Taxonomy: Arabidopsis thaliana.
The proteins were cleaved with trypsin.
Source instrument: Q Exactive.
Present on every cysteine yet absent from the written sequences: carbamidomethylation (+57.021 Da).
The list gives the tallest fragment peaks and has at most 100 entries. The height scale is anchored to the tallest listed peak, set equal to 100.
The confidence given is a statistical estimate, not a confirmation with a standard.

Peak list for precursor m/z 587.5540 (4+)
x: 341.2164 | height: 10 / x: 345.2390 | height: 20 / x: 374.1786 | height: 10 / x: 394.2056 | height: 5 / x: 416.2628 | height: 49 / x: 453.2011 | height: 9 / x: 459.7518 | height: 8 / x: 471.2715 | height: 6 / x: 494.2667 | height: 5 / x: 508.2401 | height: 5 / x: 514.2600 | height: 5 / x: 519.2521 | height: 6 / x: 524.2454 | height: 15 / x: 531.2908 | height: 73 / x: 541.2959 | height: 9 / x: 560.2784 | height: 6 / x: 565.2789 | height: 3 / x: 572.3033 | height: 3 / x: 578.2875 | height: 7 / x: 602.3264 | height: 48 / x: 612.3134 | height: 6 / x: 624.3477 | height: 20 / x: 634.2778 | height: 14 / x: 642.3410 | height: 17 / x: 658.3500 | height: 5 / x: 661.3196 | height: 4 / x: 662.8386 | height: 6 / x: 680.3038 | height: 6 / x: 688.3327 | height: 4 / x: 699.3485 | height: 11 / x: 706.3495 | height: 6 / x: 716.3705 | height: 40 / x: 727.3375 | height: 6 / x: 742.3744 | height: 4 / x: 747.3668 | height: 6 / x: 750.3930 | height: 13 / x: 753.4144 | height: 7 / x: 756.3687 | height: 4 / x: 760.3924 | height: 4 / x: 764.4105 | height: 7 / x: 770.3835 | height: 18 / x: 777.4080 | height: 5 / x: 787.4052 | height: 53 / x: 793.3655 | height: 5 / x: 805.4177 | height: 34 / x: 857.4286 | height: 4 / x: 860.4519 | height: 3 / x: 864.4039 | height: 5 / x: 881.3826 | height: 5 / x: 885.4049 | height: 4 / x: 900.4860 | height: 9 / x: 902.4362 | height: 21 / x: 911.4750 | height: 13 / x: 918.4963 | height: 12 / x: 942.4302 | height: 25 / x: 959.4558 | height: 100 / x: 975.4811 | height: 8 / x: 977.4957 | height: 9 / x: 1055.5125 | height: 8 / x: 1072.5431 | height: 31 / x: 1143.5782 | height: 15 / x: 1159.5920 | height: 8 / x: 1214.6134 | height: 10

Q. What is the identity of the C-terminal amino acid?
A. The residue is arginine (R).

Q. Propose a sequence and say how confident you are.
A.
* VQLAETYLSQAALGDANADAIGR 99%

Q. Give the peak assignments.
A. 959.4558 [y10+] | 531.2908 [y5+] | 787.4052 [y8+] | 416.2628 [y4+] | 602.3264 [y6+] | 716.3705 [y7+] | 805.4177 [b7+] | 1072.5431 [y11+] | 942.4302 [y10-NH3+] | 902.4362 [y9+] | 770.3835 [y8-NH3+] | 642.3410 [b6+] | 1143.5782 [y12+] | 918.4963 [b8+] | 699.3485 [y7-NH3+] | 1214.6134 [y13+] | 341.2164 [b3+] | 900.4860 [b8-H2O+] | 541.2959 [b5+] | 1055.5125 [y11-NH3+] | 706.3495 [y15-H2O++] | 662.8386 [y14-H2O++] | 394.2056 [y8++] | 514.2600 [y5-NH3+] | 885.4049 [y9-NH3+]

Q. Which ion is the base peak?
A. Peak at m/z 959.4558, assigned y10+: the last 10 residues (GDANADAIGR), charge 1+.

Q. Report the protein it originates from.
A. Ribulose bisphosphate carboxylase/oxygenase activase, chloroplastic (RCA, P10896), residues 410 to 432; the same sequence is also encoded elsewhere (other genes: 1).

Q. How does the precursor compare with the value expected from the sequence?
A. The deviation from the calculated m/z of 587.5527 is +2.3 ppm.

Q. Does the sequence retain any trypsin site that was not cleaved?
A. Missed cleavages: none.